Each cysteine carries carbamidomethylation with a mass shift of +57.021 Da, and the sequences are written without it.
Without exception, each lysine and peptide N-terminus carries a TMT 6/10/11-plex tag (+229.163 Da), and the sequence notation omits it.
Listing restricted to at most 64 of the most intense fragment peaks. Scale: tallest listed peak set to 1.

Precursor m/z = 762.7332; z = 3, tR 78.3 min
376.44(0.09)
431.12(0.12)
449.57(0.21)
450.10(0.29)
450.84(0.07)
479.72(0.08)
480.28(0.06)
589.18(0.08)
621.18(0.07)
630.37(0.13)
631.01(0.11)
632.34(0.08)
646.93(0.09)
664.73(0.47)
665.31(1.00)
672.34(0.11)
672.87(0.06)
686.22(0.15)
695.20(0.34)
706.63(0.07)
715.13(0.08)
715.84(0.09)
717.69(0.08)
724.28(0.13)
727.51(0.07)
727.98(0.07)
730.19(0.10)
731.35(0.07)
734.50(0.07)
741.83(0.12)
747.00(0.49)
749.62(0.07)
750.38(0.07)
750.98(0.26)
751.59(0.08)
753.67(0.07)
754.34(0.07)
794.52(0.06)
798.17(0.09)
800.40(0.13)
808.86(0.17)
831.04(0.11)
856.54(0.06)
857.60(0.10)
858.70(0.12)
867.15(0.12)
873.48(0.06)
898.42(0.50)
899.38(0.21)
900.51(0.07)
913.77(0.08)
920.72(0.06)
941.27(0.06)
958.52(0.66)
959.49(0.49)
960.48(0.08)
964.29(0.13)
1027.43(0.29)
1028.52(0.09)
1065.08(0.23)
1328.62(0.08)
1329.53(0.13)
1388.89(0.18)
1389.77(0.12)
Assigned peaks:
898.42 y8
1027.43 y9
1328.62 y12
665.31 y12^2
715.84 y13^2
672.34 b4
800.40 b5
857.60 b6
958.52 b7
479.72 b7^2
630.37 b10^2
695.20 b11^2
734.50 b12-H2O^2
899.38 y8 13C
959.49 b7 13C
1028.52 y9 13C
Best candidate: ISLEQGTPGFEPPLEGETR
Assignment confidence: 90%
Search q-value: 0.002
Protein's organism: Escherichia coli
Measured neutral mass: 2285.178 Da
Residues whose order the peaks leave open: I1-E4, P8-F10, P12-R19

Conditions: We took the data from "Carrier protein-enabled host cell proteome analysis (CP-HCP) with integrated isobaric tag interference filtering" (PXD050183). Sample source (organism): Escherichia coli. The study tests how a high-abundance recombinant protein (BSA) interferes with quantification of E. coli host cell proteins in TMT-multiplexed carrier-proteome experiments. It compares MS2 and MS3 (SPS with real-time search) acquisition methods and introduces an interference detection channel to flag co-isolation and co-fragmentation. Protease used: trypsin. Mass spectrometer: Orbitrap Fusion. Fragmentation method: CID. Low-resolution MS/MS; allow 0.5 m/z on fragment masses.